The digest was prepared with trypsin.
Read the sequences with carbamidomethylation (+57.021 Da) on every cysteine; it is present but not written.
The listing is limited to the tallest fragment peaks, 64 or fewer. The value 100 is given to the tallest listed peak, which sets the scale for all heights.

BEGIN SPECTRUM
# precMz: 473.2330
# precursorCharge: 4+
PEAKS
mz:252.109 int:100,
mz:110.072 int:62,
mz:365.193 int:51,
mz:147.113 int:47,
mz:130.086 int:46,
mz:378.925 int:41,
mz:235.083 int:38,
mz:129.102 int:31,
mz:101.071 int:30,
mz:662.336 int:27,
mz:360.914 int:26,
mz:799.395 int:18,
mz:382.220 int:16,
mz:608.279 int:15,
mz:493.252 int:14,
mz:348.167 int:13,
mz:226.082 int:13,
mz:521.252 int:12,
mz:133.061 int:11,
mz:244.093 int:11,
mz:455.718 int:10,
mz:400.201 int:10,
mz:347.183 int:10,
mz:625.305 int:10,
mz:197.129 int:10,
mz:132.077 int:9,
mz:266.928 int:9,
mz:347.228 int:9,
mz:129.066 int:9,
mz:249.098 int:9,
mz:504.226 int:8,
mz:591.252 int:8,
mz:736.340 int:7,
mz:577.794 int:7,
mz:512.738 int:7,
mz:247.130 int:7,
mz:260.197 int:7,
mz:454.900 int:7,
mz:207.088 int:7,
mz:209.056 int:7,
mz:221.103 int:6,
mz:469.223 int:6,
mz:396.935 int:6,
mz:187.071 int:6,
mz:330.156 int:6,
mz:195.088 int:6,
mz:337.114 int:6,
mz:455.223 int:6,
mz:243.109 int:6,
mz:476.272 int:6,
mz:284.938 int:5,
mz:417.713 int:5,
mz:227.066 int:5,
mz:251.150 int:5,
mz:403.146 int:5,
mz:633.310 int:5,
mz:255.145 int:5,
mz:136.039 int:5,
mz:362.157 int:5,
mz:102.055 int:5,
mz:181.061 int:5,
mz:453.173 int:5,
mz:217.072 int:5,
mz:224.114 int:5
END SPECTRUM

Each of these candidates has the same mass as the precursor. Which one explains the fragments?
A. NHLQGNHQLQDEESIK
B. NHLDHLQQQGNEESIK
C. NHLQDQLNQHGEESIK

Best fit: C
For the b and y ions, the match counts are 8 for A, 6 for B and 15 for C.

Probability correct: 99%
What each peak is: 252.109 b2, 110.072 immonium H, 365.193 b3, 147.113 y1, 130.086 y1-NH3, 235.083 b2-NH3, 129.102 y1-H2O, 101.071 immonium Q, 662.336 y6, 799.395 y7, 608.279 b5, 493.252 b4, 348.167 b3-NH3, 521.252 y9++, 244.093 int(QD), 455.718 y8-NH3++, 400.201 y7++, 347.183 b3-H2O, 347.228 y3, 591.252 b5-NH3, 736.340 b6, 577.794 y10++, 512.738 y9-NH3++, 247.130 b4++, 260.197 y2, 187.071 int(GE), 195.088 int(HG), 455.223 y8-H2O++, 243.109 int(NQ), 476.272 y4, 251.150 int(HL), 403.146 int(GEES), 633.310 y11-NH3++, 102.055 immonium E, 453.173 int(HGEE), 224.114 a2